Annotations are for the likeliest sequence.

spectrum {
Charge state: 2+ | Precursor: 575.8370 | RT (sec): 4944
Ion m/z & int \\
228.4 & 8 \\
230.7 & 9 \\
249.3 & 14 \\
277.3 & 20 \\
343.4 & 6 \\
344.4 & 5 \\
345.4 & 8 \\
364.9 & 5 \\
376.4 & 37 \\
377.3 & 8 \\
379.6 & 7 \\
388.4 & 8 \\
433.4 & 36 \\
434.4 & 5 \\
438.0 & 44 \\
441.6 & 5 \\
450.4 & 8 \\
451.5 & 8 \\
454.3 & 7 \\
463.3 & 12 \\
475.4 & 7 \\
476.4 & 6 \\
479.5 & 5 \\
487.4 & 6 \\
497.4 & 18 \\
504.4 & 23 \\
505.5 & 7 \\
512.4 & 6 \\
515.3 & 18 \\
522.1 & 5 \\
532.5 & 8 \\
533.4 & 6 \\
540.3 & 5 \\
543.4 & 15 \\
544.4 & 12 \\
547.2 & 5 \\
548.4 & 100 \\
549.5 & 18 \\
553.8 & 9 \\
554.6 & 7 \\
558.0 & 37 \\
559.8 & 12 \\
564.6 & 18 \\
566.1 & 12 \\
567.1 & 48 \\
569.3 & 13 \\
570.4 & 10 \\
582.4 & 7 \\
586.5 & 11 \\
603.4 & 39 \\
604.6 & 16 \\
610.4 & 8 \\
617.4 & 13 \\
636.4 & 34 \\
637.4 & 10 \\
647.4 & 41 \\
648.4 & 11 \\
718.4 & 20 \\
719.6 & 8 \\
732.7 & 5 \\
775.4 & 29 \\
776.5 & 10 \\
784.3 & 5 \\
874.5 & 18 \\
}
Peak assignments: 433.4 = y2 +GK(tmt); 548.4 = y3 +D; 647.4 = y4 +V; 388.4 = y5^2+ +Q; 874.5 = y6 +V; 438.0 = y6^2+; 277.3 = b2 +YI; 504.4 = b4 +VQ; 603.4 = b5 +V; 718.4 = b6 +D; 487.4 = b4-NH3; 586.5 = b5-NH3; 249.3 = a2; 376.4 = y1 or b3; 775.4 = b7 or y5; 567.1 = precursor-H2O^2+; 434.4 = y2 isotope; 505.5 = b4 isotope; 549.5 = y3 isotope; 604.6 = b5 isotope; 648.4 = y4 isotope; 719.6 = b6 isotope
ID: YIVQVDGK(tmt) (confidence 99%)
Molecular formula: C50[13C]4H88N11[15N]O15
Calculated mass: 1149.6597 Da
Matched intensity: 57%
Backbone bonds with an ion: 5 of 7
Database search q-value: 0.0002
From protein: Mitochondrial carrier homolog 1 (Mtch1, Q791T5)
Protein positions: 138-145
Organism: Mus musculus
Measured neutral mass: 1149.659 Da
Residues whose order the peaks leave open: Y1-I2, G7-K8

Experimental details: The analysed material came from Mus musculus. The sample: strain: C2C12; material: myoblast cells; treatment: APEX-galectin-1 proximity labeling; extract: streptavidin enrichment of biotinylated proteins. For digestion, trypsin was used. MS instrument: Orbitrap Fusion | fragmentation: CID. Expect fragment mass errors of up to 0.5 m/z.